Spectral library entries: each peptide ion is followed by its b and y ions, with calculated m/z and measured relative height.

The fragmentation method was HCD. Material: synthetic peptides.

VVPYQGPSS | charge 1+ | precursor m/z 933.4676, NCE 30
199.144	4	b2
290.135	15	y3
296.197	3	b3
347.156	11	y4
475.215	28	y5
587.319	3	b5
638.278	5	y6
644.340	3	b6
735.331	100	y7
834.399	4	y8

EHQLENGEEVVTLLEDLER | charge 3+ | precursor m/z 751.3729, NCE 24
175.119	11	y1
304.162	11	y2
417.246	9	y3
494.769	7	y8^2
508.251	4	b4
532.273	26	y4
533.725	43	b9^2
583.260	41	b10^2
632.794	18	b11^2
637.294	4	b5
661.315	70	y5
683.318	29	b12^2
739.860	4	b13^2
751.391	60	y13^2
774.399	100	y6
887.483	35	y7
937.401	6	b8
988.531	75	y8
1066.444	36	b9
1087.599	28	y9
1165.512	31	b10
1186.668	4	y10
1264.580	8	b11
1365.628	8	b12
1478.712	4	b13

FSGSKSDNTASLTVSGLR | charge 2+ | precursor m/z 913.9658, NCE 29
175.119	17	y1
235.108	7	b2
345.224	9	y3
379.161	17	b4
432.257	27	y4
507.256	16	b5
531.325	10	y5
594.288	15	b6
632.373	33	y6
709.315	22	b7
724.889	31	y14^2
745.457	15	y7
768.405	10	y15^2
796.916	34	y16^2
823.358	8	b8
832.489	45	y8
840.432	29	y17^2
903.526	31	y9
924.406	8	b9
995.443	9	b10
1004.573	29	y10
1118.616	43	y11
1233.643	44	y12
1296.607	8	b13
1320.675	100	y13
1448.770	11	y14

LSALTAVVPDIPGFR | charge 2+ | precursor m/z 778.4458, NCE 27
201.123	1	b2
272.160	17	b3
385.245	8	b4
476.262	15	y4
486.292	5	b5
557.329	11	b6
589.346	25	y5
656.398	15	b7
704.373	2	y6
755.466	7	b8
801.425	100	y7
900.494	52	y8
999.562	38	y9
1070.599	26	y10
1171.647	27	y11
1284.731	2	y12